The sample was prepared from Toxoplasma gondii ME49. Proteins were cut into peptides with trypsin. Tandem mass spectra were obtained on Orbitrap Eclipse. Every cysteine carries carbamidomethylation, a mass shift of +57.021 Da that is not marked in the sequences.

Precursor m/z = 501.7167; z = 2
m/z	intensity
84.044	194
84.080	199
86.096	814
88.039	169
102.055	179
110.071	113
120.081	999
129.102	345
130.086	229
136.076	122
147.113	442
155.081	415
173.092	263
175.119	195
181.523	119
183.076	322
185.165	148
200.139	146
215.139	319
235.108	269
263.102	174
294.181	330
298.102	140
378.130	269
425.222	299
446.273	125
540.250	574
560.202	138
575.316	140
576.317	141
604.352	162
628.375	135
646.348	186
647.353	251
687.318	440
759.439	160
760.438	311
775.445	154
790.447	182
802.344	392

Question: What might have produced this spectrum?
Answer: {"EADFDMFK": "99%"}

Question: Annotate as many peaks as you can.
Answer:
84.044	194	imm(E-H2O)
84.080	199	imm(K-NH3)
86.096	814	?
88.039	169	imm(D)
102.055	179	a1
110.071	113	?
120.081	999	imm(F)
129.102	345	y1-H2O
130.086	229	y1-NH3
136.076	122	?
147.113	442	y1
155.081	415	?
173.092	263	a2
175.119	195	?
181.523	119	?
183.076	322	b2-H2O
185.165	148	?
200.139	146	?
215.139	319	?
235.108	269	int(DF-CO)
263.102	174	int(DF)
294.181	330	y2
298.102	140	b3-H2O
378.130	269	int(DFD)
425.222	299	y3
446.273	125	?
540.250	574	y4
560.202	138	b5-H2O
575.316	140	?
576.317	141	?
604.352	162	?
628.375	135	?
646.348	186	?
647.353	251	?
687.318	440	y5
759.439	160	?
760.438	311	?
775.445	154	?
790.447	182	?
802.344	392	y6